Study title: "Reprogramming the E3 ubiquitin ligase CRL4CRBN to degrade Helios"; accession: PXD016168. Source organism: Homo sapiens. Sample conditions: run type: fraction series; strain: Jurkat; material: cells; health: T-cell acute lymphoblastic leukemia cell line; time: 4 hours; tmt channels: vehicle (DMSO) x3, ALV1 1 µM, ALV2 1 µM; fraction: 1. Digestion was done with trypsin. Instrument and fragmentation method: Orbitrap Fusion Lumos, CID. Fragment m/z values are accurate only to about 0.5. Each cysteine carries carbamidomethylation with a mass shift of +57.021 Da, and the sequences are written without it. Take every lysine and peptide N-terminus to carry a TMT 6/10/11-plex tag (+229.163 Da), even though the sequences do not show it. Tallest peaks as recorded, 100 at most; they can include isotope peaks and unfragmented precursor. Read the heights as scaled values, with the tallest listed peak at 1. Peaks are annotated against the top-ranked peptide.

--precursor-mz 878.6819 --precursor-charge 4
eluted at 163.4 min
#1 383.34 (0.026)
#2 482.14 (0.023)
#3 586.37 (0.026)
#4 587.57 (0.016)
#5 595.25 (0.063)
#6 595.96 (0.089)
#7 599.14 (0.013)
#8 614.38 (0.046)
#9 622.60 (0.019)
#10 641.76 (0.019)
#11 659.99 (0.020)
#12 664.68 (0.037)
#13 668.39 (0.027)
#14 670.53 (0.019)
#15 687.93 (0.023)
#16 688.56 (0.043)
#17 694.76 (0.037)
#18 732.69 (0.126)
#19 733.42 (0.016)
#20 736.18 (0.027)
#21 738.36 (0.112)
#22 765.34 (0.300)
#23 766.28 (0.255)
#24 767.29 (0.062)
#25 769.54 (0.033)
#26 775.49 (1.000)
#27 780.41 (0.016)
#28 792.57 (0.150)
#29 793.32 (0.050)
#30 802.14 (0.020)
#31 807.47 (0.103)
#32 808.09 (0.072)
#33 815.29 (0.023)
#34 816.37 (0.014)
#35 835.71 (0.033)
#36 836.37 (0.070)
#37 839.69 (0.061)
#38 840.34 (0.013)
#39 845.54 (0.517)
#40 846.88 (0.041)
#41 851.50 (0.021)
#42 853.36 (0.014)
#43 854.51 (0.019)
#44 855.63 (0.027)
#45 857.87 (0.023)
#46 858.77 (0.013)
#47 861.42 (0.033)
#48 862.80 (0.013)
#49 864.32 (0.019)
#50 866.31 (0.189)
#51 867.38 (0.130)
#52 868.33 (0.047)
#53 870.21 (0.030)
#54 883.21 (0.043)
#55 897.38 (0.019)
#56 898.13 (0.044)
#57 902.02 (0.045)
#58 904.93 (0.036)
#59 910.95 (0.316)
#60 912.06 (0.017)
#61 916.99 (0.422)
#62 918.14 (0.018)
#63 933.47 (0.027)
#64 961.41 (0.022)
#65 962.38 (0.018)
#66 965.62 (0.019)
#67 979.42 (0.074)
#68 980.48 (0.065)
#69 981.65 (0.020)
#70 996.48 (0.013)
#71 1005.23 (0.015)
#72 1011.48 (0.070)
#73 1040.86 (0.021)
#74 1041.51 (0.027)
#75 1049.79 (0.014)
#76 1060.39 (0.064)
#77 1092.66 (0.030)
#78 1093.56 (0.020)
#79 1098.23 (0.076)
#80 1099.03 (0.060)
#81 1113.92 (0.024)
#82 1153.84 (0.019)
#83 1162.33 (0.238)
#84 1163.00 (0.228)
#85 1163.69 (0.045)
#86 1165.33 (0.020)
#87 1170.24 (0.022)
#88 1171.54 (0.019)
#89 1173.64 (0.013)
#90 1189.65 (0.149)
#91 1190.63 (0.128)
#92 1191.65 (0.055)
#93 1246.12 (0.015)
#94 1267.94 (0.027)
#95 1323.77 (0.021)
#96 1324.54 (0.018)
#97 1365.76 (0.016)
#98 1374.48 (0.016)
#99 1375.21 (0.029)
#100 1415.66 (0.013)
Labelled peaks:
- 775.49: b19^3
- 845.54: b21^3
- 765.34: y5
- 1162.33: b19^2
- 866.31: y6
- 792.57: b11^2
- 1189.65: y9
- 867.38: y6 13C
- 1190.63: y9 13C
- 732.69: b18^3
- 807.47: b20^3
- 979.42: y7
- 595.25: y9^2
- 1092.66: y8
- 668.39: y4
- 482.14: y3
- 1170.24: y20^2
- 1323.77: b22^2
- 1093.56: y8 13C
Top hit: CGLGYHQQCHIPIAGSADQPLLTPWFCR, probability 0.99
Modified residues: only the fixed ones | Formula: C153[13C]4H236N43[15N]O42S3 | Monoisotopic mass: 3510.6950 Da | Precursor mass error: +1.0 ppm | Explained intensity: 48% | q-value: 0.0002 | From protein: PHD finger protein 19 (PHF19, Q5T6S3) | Location: 119-146 | Measured neutral mass: 3510.698 Da